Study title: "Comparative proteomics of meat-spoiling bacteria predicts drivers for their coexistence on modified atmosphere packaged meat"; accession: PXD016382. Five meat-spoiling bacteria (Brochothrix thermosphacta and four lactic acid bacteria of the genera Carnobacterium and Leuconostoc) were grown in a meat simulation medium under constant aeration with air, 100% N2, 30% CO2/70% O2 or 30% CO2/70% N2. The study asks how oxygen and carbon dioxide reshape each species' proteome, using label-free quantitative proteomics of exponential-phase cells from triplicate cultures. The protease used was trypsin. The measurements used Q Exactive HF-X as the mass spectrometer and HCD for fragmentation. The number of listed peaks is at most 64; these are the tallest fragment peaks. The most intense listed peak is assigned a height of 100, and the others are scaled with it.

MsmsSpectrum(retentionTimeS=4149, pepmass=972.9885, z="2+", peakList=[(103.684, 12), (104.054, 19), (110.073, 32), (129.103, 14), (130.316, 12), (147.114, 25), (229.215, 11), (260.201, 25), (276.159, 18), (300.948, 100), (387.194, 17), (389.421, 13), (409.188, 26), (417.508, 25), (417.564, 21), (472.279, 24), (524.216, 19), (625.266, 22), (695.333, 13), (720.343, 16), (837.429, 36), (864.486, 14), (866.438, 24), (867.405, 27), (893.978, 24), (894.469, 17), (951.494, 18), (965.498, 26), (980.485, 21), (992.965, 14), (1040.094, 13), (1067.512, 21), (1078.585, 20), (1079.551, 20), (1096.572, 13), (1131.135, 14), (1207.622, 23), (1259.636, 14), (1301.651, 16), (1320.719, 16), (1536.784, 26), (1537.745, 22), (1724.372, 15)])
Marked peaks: 837.43 -> y14++; 110.07 -> immonium H; 867.41 -> b7+; 409.19 -> b3+; 965.50 -> y8+; 1536.78 -> y13+; 147.11 -> y1+; 866.44 -> y7+; 893.98 -> y15++; 1207.62 -> y10+; 625.27 -> b5+; 980.49 -> b8+; 1078.59 -> y9+; 1079.55 -> b9+; 524.22 -> b4+; 276.16 -> y2+; 387.19 -> y3-H2O+; 720.34 -> b6-H2O+; 1320.72 -> y11+; 129.10 -> y1-H2O+
Rank 1: [+43.0058]-DIHDTLEIVYNALEEK
How sure: fairly high, 90%
Modifications: carbamylation on the N-terminus; Formula: C85H133N21O31; Measured neutral mass: 1943.962 Da